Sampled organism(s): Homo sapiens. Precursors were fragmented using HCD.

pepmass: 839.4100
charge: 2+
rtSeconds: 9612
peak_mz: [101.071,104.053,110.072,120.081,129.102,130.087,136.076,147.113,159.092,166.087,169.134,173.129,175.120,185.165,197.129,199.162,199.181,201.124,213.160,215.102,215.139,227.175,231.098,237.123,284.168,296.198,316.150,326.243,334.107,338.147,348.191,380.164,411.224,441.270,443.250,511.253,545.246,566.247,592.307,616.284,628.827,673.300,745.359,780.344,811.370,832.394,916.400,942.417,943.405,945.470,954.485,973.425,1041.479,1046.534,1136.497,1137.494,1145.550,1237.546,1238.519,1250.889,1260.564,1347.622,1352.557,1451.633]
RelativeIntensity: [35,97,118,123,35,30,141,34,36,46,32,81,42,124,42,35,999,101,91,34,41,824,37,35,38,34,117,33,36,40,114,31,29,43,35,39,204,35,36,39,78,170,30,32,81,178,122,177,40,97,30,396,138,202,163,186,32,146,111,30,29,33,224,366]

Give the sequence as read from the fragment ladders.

The 2+ precursor ion, m/z 839.4100, has neutral mass 1676.805 Da.

From a start of water plus a proton (19.018), the y ions read from the C-terminal end:
y1 166.087: +147.069 = F
y2 237.123: +71.036 = A
y(n) 545.246: +308.123 = an unread stretch
y(n) 616.284: +71.038 = A
y(n) 673.300: +57.016 = G
y(n) 916.400: +243.100 = possibly D + Q, or E + N, or G + W
y(n) 973.425: +57.025 = G
y(n) 1136.497: +163.072 = Y
y(n) 1237.546: +101.049 = T
y(n) 1352.557: +115.011 = D
y(n) 1451.633: +99.076 = V
From the last y ion to the whole peptide (MH+): 226.18 = maybe L/I + L/I

b-ion series, N-terminus onward, starting at 1.007 (a proton):
b2 227.175: +226.168 = maybe L/I + L/I
b3 326.243: +99.068 = V
b4 441.270: +115.027 = D

Together the steps give <226.168>VDTYG<243.100>GA<308.123>AF, with each open stretch written as its mass.

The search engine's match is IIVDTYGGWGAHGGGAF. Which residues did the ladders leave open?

II weighs 226.168, for the gap of 226.168.
GW weighs 243.101, for the gap of 243.100.
HGGG weighs 308.123, for the gap of 308.123.
Whole peptide: calculated 1676.795 Da, measured 1676.805.

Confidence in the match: 0.99
Assigned peaks: [(166.087, "y_1"), (237.123, "y_2"), (545.246, "y_6"), (616.284, "y_7"), (673.300, "y_8"), (916.400, "y_10"), (973.425, "y_11"), (1136.497, "y_12"), (1237.546, "y_13"), (1352.557, "y_14"), (1451.633, "y_15"), (227.175, "b_2"), (326.243, "b_3"), (441.270, "b_4"), (199.181, "a_2"), (185.165, "int IV-CO"), (213.160, "int IV"), (215.102, "int VD"), (316.150, "int VDT"), (110.072, "Imm-H"), (120.081, "Imm-F"), (136.076, "Imm-Y"), (159.092, "Imm-W"), (1137.494, "y_12 13C")]